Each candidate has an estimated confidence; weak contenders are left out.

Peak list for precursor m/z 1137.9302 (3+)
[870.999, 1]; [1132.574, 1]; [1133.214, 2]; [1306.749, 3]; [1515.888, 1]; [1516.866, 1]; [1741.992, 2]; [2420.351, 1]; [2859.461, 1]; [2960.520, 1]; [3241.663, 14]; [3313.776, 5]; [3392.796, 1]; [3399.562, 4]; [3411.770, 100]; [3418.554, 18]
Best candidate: GIPLATGDTS[Phospho]PEPELLPGAPLPPPKEVINGNIK
Certainty: speculative, 35%
Precursor neutral mass: 3410.769 Da
Ions assigned: 3411.770: precursor, 3241.663: y31, 2960.520: y28, 2859.461: y27, 870.999: y17(2+), 1515.888: y14

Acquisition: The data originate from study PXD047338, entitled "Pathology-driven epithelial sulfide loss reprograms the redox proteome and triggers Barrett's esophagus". Organism of origin: Homo sapiens. Experimental condition: material: esophageal biopsy. Protein cleavage by trypsin. Acquisition instrument: timsTOF Pro 2.